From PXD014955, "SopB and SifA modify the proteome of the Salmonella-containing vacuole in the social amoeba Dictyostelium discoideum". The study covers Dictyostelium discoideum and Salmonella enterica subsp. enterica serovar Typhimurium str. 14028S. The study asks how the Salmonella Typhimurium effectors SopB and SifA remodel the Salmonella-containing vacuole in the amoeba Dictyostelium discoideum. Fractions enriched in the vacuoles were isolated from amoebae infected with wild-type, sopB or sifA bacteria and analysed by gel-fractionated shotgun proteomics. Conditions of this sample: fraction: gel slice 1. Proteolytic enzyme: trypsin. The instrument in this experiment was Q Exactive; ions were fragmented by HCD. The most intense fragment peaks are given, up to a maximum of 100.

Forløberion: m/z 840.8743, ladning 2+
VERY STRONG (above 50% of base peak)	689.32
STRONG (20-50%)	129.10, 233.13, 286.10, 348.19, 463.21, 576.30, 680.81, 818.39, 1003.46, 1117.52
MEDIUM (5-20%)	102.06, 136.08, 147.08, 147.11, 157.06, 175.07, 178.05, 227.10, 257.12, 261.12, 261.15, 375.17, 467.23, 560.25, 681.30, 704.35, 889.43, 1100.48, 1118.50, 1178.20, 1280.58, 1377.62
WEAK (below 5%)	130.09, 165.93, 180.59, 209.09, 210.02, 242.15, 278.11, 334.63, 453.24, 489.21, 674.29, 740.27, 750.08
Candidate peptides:
1) SSEPYNNANQIDSNK: confident
Molecular formula: C68H105N21O29
Theoretical neutral mass: 1679.7387 Da
Intensity explained: 87%
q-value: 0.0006
Protein match: DOCK family protein (zizC, Q554I8)
Residues: 804-818
Protein's organism: Dictyostelium discoideum
Measured neutral mass: 1679.734 Da
Order not fixed by the main ion series: none
Fragment annotation: 689.32 (y12^2), 463.21 (y4), 1117.52 (y10), 233.13 (internal PY-CO), 680.81 (y12-NH3^2), 348.19 (y3), 818.39 (y7), 286.10 (b3-H2O), 1003.46 (y9), 576.30 (y5), 129.10 (y1-H2O), 889.43 (y8), 1377.62 (y12), 157.06 (b2-H2O), 375.17 (internal PYN), 102.06 (E immonium), 136.08 (Y immonium), 147.11 (y1), 261.12 (internal PY), 1280.58 (y11), 560.25 (internal PYNNA), 261.15 (y2), 147.08 (a2), 175.07 (b2), 227.10 (internal EP), 1100.48 (y10-NH3), 704.35 (y6), 242.15 (internal QI), 489.21 (internal PYNN), 209.09 (internal EP-H2O), 278.11 (internal YN), 130.09 (y1-NH3)